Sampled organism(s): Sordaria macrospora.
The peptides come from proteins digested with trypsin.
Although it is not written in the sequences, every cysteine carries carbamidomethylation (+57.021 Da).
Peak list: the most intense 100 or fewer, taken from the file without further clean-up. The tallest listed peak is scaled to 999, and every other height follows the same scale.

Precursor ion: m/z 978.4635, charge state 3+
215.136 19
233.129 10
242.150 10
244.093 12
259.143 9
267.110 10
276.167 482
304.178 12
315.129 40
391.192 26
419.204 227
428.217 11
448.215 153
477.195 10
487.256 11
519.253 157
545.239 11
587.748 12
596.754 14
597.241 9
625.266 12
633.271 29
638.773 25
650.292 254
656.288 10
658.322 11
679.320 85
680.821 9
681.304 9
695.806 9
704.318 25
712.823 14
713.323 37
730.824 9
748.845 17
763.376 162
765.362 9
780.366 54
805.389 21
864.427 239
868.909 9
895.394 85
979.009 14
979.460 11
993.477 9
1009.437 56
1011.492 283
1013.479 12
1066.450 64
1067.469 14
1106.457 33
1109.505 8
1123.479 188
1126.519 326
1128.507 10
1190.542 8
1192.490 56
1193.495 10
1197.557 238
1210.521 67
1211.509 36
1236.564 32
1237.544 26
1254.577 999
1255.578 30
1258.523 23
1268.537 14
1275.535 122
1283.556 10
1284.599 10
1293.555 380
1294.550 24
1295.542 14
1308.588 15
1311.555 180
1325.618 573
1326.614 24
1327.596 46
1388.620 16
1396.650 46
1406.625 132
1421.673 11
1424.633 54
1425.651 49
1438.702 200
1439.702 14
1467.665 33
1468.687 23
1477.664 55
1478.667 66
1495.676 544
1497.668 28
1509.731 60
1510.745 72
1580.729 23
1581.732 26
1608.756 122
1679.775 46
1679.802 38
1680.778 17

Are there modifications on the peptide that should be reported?
No modifications to list.

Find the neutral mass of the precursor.
2932.369 Da; that is (m/z − 1.00728) times 3.

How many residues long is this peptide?
28 amino acid residues.

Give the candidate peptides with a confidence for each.
RFDPYTDNGGSTLAIAGADFTIMAGDTR - very strong

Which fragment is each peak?
276.167 y2, 391.192 y3, 448.215 y4, 519.253 y5, 650.292 y6, 763.376 y7, 864.427 y8, 1011.492 y9, 1126.519 y10, 1197.557 y11, 1254.577 y12, 1325.618 y13, 1438.702 y14, 1509.731 y15, 304.178 b2, 419.204 b3, 679.320 b5, 780.366 b6, 895.394 b7, 1009.437 b8, 1066.450 b9, 1123.479 b10, 1210.521 b11, 1311.555 b12, 656.288 b12^2, 1424.633 b13, 712.823 b13^2, 1495.676 b14, 1608.756 b15, 1679.802 b16, 868.909 b17^2, 259.143 y2-NH3, 633.271 y6-NH3, 993.477 y9-H2O, 1236.564 y12-H2O, 1237.544 y12-NH3, 1308.588 y13-NH3, 1421.673 y14-NH3, 1106.457 b10-NH3, 1192.490 b11-H2O, 596.754 b11-H2O^2, 597.241 b11-NH3^2, 1293.555 b12-H2O, 1406.625 b13-H2O, 704.318 b13-NH3^2, 1477.664 b14-H2O, 1478.667 b14-NH3, 1283.556 a12, 1396.650 a13, 242.150 internal IAG, 244.093 internal GAD, 315.129 internal AGAD, 477.195 internal DPYT, 1193.495 b11-H2O+i, 1255.578 y12+i, 1294.550 b12-H2O+i, 1326.614 y13+i, 1439.702 y14+i, 1510.745 y15+i